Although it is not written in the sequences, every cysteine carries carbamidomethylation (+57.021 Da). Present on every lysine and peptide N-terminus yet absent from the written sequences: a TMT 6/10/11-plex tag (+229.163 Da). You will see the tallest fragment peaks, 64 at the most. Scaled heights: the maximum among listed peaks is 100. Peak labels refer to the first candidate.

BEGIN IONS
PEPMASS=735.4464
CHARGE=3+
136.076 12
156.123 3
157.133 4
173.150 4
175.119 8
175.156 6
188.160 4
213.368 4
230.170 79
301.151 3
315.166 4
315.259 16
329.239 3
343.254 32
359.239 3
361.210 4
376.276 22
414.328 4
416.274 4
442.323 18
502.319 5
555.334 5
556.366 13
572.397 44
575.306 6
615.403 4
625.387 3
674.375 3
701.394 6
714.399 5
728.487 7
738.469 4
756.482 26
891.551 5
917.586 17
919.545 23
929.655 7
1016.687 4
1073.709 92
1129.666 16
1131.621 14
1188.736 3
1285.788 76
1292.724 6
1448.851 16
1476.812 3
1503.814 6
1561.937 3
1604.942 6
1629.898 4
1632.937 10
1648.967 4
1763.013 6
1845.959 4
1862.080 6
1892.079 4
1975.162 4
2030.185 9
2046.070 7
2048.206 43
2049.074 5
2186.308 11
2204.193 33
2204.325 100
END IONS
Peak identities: p+ = 2204.325, y6+ = 1073.709, intact tag = 230.170, y8+ = 1285.788, y3+ = 572.397, b1+ = 343.254, b5+ = 756.482, b6+ = 919.545, y1+ = 376.276, b2+ = 442.323, a1+ = 315.259, y9+ = 1448.851, b8+ = 1131.621, b3+ = 556.366, Imm-Y = 136.076, b11+ = 1632.937, y4+ = 929.655, a5+ = 728.487, y12+ = 1763.013, a11+ = 1604.942, y13+ = 1862.080, int(GSK) = 502.319, int(PDGSK) = 714.399, a6+ = 891.551, b5-H2O+ = 738.469, int(NSL) = 315.166, a2+ = 414.328, y5+ = 1016.687, y11+ = 1648.967, y7+ = 1188.736, int(VNS) = 301.151, b4-H2O+ = 625.387, y10+ = 1561.937
Peptide candidates: {"LVNSLYPDGSKPVK": "99%"}
Modifications: only the fixed ones | Formula: C93[13C]12H173N20[15N]3O27 | Monoisotopic mass: 2203.3185 Da | Error: -0.5 ppm | Intensity explained: 73% | Bond coverage: 12 of 13 | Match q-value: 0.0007 | Organism: Homo sapiens | Measured neutral mass: 2203.317 Da

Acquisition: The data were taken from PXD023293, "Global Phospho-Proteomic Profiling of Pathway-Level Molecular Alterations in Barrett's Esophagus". Taxonomy: Homo sapiens. Sample conditions: material: esophageal biopsy; multiplexed: Barrett's esophagus, paired adjacent normal and non-Barrett's control biopsies. The digesting enzyme was trypsin. Measured on Q Exactive HF-X. Where isotope peaks gave a fragment's charge, it was converted to its singly charged m/z.